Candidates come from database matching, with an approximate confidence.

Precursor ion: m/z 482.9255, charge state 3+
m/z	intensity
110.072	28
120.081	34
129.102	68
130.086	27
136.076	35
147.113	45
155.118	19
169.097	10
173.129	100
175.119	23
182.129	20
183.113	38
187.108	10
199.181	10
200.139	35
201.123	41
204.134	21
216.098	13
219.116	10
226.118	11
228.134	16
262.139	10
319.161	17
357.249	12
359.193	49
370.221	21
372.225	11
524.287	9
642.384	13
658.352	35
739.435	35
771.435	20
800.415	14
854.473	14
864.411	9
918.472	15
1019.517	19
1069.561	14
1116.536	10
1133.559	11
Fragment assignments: 173.129: a2+ | 129.102: y1-H2O+ | 359.193: y3+ | 147.113: y1+ | 201.123: b2+ | 183.113: b2-H2O+ | 200.139: internal LN-CO | 658.352: y6+ | 130.086: y1-NH3+ | 771.435: y7+ | 1019.517: y9+ | 228.134: internal LN | 918.472: y8+ | 1069.561: y10-CH4SO+ | 854.473: y8-CH4SO+ | 216.098: internal NT | 1133.559: y10+ | 262.139: y2+ | 1116.536: y10-NH3+
Assignment: LSLNTM[+15.9949]LGNKPDK
Assignment confidence: almost certain
Mods: oxidation on M6; Share of listed intensity explained: 61%

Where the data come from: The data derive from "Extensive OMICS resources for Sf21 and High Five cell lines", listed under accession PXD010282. The study covers Spodoptera frugiperda and Trichoplusia ni. The digesting enzyme was trypsin. The software merged each recognised isotope cluster into one peak at charge 1.